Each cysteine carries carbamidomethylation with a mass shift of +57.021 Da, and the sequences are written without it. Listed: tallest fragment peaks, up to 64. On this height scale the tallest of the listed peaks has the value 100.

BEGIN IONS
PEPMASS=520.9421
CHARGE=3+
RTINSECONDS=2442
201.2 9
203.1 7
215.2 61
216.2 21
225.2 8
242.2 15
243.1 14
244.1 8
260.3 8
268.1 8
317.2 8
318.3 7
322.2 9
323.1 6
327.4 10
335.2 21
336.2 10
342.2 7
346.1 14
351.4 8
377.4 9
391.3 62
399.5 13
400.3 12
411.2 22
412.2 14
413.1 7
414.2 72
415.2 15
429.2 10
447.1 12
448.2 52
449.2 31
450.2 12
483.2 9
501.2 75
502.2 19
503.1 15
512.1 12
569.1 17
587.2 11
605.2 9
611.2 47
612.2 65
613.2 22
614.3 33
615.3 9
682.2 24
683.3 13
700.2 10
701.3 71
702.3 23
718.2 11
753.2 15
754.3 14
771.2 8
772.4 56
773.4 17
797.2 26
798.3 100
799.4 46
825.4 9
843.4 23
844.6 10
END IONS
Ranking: {"GTTTEDIAASISPGLK": "confident"}
PTMs: none
Formula: C66H113N17O26
Theoretical neutral mass: 1559.8043 Da
Error: +0.1 ppm
Explained intensity: 36%
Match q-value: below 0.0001
Protein's organism: Bacillus subtilis
Measured neutral mass: 1559.804 Da
Marked peaks:
m/z 260.3: y2
m/z 317.2: y3
m/z 414.2: y4
m/z 501.2: y5
m/z 614.3: y6
m/z 701.3: y7
m/z 351.4: y7^2
m/z 772.4: y8
m/z 843.4: y9
m/z 605.2: b6
m/z 718.2: b7
m/z 483.2: y5-18
m/z 587.2: b6-18
m/z 700.2: b7-18
m/z 771.2: b8-18
m/z 415.2: y4 isotope
m/z 502.2: y5 isotope
m/z 615.3: y6 isotope
m/z 702.3: y7 isotope
m/z 773.4: y8 isotope
m/z 844.6: y9 isotope

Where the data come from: Organism(s): Bacillus subtilis subsp. subtilis NCIB 3610 = ATCC 6051 = DSM 10. Recorded for this sample: strain: NCIB 3610; material: pellicle biofilm cells; time: 32 h. The sample was digested using trypsin. Ion dissociation was performed by HCD. Expect fragment mass errors of up to 0.5 m/z.